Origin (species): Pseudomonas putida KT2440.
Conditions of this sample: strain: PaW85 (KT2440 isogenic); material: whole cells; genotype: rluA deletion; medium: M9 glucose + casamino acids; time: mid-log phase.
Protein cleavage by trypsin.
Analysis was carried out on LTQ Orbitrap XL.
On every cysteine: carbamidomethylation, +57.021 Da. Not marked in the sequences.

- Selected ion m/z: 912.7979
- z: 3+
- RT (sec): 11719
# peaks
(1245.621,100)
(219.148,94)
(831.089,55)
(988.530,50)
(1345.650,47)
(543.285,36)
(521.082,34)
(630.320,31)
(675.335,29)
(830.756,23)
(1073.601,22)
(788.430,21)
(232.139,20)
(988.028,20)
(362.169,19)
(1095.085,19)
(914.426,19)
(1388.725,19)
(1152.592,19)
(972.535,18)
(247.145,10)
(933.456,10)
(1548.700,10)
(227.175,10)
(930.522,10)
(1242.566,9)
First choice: FVDADDVDSHGTEILLLDLREHVK (confidence 90%)
Mods: none; Elemental formula: C120H190N32O41; Calculated monoisotopic mass: 2735.3766 Da; Precursor mass error: -1.7 ppm; Intensity explained: 49%; Source protein: ATP-binding protein (PP_3988, Q88FU4); Protein positions: 198-221; Species: Pseudomonas putida; Measured neutral mass: 2735.372 Da
Annotation:
930.522: y16 2+
988.028: y17 2+ +D
1095.085: y19 2+ +DV
1152.592: y20 2+ +D
1245.621: y22 2+ +DA
830.756: y22 3+
247.145: b2 +FV
362.169: b3 +D
219.148: a2
831.089: y22 3+ iso1